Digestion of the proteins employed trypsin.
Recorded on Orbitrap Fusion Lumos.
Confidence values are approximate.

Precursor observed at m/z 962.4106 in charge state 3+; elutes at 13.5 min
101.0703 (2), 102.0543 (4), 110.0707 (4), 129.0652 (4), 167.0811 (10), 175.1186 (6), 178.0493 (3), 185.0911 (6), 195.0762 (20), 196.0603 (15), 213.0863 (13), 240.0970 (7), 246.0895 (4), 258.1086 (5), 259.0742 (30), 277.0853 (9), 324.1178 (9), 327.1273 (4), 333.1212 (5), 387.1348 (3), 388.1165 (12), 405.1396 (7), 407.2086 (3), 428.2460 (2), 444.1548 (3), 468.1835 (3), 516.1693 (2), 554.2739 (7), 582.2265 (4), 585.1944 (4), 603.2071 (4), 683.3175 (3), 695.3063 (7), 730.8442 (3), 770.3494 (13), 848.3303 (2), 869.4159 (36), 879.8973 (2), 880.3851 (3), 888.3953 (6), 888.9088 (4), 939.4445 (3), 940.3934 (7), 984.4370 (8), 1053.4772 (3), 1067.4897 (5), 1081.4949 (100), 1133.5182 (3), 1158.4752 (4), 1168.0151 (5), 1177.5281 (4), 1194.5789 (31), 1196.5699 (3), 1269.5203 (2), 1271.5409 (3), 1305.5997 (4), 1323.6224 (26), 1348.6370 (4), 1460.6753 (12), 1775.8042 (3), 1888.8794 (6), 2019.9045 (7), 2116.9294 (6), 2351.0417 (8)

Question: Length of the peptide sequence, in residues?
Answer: The peptide has 24 residues.

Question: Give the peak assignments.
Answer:
* 175.1186 = y1 +R
* 407.2086 = y3 +MT
* 554.2739 = y4 +F
* 683.3175 = y5 +E
* 770.3494 = y6 +S
* 869.4159 = y7 +V
* 984.4370 = y8 +D
* 1081.4949 = y9 +P
* 1194.5789 = y10 +L
* 1323.6224 = y11 +E
* 1460.6753 = y12 +H
* 730.8442 = y12++
* 1775.8042 = y15 +NSN
* 888.3953 = y15++
* 1888.8794 = y16 +L
* 2019.9045 = y17 +M
* 1067.4897 = y18++ +N
* 277.0853 = b2 +EM[Oxidation]
* 1305.5997 = y11-H2O
* 879.8973 = y15-NH3++
* 2116.9294 = y18-NH3
* 1168.0151 = y20-NH3++
* 213.0863 = b2-CH4SO
* 259.0742 = b2-H2O
* 388.1165 = b3-H2O
* 516.1693 = b4-H2O
* 603.2071 = b5-H2O
* 102.0543 = a1
* 240.0970 = int. EQ-H2O
* 246.0895 = int. MN
* 258.1086 = int. EQ
* 333.1212 = int. SMN
* 387.1348 = int. M[Oxidation]EQ-H2O
* 405.1396 = int. M[Oxidation]EQ
* 468.1835 = int. SNHE
* 101.0703 = imm Q
* 110.0707 = imm H

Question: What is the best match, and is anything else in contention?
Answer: EM[Oxidation]EQSMNMLNSNHELPDVSEFMTR - 99%